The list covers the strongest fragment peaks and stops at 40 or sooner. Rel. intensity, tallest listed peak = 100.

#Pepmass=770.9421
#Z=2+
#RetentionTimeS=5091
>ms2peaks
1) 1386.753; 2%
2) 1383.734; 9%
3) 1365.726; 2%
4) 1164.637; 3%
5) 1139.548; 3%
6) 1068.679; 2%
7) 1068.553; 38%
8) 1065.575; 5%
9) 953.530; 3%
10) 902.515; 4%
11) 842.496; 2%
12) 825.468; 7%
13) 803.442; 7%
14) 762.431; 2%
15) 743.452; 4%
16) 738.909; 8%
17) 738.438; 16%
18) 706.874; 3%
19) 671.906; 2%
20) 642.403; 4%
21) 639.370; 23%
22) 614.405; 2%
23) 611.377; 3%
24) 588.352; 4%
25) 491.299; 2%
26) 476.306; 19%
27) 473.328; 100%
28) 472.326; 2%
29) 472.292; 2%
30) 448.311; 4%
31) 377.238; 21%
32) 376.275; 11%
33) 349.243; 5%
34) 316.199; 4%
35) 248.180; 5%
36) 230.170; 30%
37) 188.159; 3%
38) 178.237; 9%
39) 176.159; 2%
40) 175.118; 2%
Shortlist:
1. (+229.16)-FVYVSQDPK(+229.16) - confident
PTMs: a TMT 6/10/11-plex tag on the N-terminus and a TMT 6/10/11-plex tag on K9 | Elemental formula: C67[13C]8H115N13[15N]2O19 | Calculated monoisotopic mass: 1539.8703 Da | Precursor mass error: -0.4 ppm | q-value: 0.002 | Protein: Trifunctional enzyme subunit beta, mitochondrial (HADHB, A0ABI7XL76) | Precursor neutral mass: 1539.870 Da
Assigned peaks:
- 230.17: cleaved tag
- 349.24: a1
- 376.28: y1
- 377.24: b1
- 448.31: a2
- 473.33: y2
- 476.31: b2
- 588.35: y3
- 611.38: a3
- 639.37: b3
- 738.44: b4
- 762.43: precursor-NH3(2+)
- 803.44: y5
- 825.47: b5
- 902.52: y6
- 953.53: b6
- 1065.58: y7
- 1068.55: b7
- 1164.64: y8

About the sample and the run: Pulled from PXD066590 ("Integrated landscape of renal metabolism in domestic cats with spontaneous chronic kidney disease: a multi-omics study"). The biological source of the sample is Felis catus. Sample conditions: material: kidney cortex. The protease here was trypsin. MS instrument: Orbitrap Fusion Lumos.